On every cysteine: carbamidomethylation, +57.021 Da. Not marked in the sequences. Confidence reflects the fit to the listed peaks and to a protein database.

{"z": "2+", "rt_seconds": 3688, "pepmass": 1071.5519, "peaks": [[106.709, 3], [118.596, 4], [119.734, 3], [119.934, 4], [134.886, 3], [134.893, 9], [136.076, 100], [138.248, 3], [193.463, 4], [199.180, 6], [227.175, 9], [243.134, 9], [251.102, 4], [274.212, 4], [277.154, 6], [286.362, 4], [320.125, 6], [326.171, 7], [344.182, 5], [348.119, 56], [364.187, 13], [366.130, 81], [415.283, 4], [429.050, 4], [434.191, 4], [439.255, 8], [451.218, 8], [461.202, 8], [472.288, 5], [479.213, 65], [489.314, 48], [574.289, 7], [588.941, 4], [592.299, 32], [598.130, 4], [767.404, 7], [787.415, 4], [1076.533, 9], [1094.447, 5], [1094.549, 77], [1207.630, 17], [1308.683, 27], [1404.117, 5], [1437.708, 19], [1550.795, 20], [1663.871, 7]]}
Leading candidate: DSYLILETLPTEYDSRVK, probability 99%
Modifications: none
Precursor mass error: +0.0 ppm
Cleavages seen: 9 of 17
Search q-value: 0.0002
From protein: 26S proteasome regulatory subunit 6A (Psmc3, O88685)
Location: 159-176
Taxon: Mus musculus
Order not shown by the fragments: D1-Y3, P10-E12, Y13-D14, S15-K18
Annotation:
136.076,imm Y
199.180,int LI-CO
227.175,int LI
243.134,int LE
251.102,int SY
277.154,int YL
326.171,int LET-H2O
344.182,int LET
348.119,b3-H2O
364.187,int SYL
366.130,b3
451.218,a4
461.202,b4-H2O
472.288,y4-NH3
479.213,b4
489.314,y4
574.289,b5-H2O
592.299,b5
767.404,y6
1076.533,y9-H2O
1094.549,y9
1207.630,y10
1308.683,y11
1437.708,y12
1550.795,y13
1663.871,y14

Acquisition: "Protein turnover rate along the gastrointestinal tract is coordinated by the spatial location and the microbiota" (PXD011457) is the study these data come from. Species: Mus musculus. The sample: treatment: germ-free. The sample was digested using trypsin. Ions fragmented via HCD.